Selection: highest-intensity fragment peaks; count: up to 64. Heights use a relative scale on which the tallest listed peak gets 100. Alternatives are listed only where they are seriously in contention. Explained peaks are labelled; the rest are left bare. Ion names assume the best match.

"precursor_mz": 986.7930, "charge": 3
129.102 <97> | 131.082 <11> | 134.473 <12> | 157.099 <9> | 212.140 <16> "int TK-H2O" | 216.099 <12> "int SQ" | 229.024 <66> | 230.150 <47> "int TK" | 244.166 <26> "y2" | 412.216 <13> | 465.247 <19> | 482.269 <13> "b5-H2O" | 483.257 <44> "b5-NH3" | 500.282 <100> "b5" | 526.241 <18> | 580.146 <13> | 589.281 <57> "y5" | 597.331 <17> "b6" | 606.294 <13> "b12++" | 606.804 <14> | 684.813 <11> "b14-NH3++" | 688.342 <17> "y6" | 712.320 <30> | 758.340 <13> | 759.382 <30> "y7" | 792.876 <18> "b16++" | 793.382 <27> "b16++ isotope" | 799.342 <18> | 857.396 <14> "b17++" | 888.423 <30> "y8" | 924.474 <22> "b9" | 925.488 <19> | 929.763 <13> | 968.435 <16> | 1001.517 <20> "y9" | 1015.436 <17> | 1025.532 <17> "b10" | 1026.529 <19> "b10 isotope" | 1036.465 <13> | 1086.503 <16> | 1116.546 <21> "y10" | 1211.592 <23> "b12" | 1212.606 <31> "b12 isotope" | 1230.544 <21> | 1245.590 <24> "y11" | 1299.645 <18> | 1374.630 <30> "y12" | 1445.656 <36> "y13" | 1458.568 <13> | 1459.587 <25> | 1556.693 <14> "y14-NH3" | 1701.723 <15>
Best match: KATAQPPTETGESSQAEEN[Deamidated]IEAVDETKP (prob. 98%)
Mods: deamidation on N19; Cleavages seen: 15 of 27; Observed mass: 2957.357 Da; Order taken from the database: K1-Q5, P7-E9, G11-E12, S13-Q15, D24-T26, K27-P28

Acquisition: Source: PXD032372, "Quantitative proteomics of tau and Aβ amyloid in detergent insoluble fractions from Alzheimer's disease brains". The sample analysed here came from Homo sapiens. Peptides were generated by digestion with Lys-N. Acquisition: HCD on Orbitrap Eclipse.